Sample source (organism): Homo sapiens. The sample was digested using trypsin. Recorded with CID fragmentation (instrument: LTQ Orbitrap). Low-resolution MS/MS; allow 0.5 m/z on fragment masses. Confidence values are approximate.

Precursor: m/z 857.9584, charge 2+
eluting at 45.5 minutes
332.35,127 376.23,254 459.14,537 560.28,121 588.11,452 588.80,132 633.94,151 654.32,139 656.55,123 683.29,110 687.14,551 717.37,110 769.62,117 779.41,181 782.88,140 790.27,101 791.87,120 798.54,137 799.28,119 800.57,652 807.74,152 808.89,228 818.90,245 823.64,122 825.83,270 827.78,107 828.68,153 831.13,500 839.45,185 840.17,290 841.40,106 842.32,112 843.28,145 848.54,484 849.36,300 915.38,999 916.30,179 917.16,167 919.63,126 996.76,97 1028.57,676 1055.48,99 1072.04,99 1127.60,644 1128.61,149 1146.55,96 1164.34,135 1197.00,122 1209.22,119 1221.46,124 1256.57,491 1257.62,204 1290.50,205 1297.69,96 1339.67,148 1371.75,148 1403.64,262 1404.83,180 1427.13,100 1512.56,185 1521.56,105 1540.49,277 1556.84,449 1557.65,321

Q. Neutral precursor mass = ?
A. 1713.902 Da = 2 × (m/z − 1.00728).

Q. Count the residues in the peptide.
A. 12 residues long.

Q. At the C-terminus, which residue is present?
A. Arginine, R.

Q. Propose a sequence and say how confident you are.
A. [+229.1629]-NDEVLPVMYIHR
Probability: 99%

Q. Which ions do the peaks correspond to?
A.
m/z 459.14: b2
m/z 560.28: a3
m/z 588.11: b3 or y4
m/z 687.14: b4
m/z 800.57: b5
m/z 848.54: precursor-H2O++
m/z 915.38: y7
m/z 916.30: y7 M+1
m/z 1028.57: y8
m/z 1127.60: y9
m/z 1128.61: y9 M+1
m/z 1256.57: y10
m/z 1257.62: y10 M+1
m/z 1290.50: b9
m/z 1371.75: y11
m/z 1403.64: b10
m/z 1404.83: b10 M+1

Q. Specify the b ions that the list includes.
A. b2, b4, b5, b9 and b10.

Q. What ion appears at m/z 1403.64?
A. That peak, m/z 1403.64, is b10: the first 10 residues (NDEVLPVMYI), charge 1+.

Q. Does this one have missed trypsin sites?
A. The peptide contains none.

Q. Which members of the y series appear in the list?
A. y7, y8, y9, y10 and y11.